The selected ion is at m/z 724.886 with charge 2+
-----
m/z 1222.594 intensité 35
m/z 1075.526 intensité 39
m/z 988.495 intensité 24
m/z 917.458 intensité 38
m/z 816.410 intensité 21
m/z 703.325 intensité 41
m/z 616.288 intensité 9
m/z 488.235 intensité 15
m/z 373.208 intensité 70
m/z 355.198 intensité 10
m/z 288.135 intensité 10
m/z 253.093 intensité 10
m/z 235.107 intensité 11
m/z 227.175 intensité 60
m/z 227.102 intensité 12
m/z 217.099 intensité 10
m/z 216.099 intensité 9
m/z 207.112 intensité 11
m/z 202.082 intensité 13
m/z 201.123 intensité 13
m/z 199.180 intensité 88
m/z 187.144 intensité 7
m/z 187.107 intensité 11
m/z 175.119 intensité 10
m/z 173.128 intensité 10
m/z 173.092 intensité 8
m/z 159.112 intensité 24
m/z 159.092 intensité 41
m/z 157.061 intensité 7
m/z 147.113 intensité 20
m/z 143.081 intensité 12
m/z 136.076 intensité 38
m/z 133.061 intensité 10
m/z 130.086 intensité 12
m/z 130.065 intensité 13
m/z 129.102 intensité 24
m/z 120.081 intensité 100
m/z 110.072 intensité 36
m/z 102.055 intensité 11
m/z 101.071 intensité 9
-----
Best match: LLFSATLSQDPEK
Posterior probability: 99%
Not ruled out: none
Elemental formula: C65H105N15O22
Bonds covered: 10 of 12
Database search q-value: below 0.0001
Order not shown by the fragments: P11-E12
Identified fragments:
* 101.071 = immonium Q
* 102.055 = immonium E
* 120.081 = immonium F
* 129.102 = y1-18
* 130.086 = y1-17
* 147.113 = y1
* 173.092 = int. AT
* 173.128 = int. LS-28
* 199.180 = a2
* 201.123 = int. LS
* 207.112 = int. FS-28
* 216.099 = int. SQ
* 217.099 = int. FS-18
* 227.102 = int. PE
* 227.175 = b2
* 235.107 = int. FS
* 355.198 = y3-18
* 373.208 = y3
* 488.235 = y4
* 616.288 = y5
* 703.325 = y6
* 816.410 = y7
* 917.458 = y8
* 988.495 = y9
* 1075.526 = y10
* 1222.594 = y11

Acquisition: The sample was sourced from Drosophila melanogaster. Proteins were digested with trypsin. The mass spectrometer used was Q Exactive, with HCD as the fragmentation method.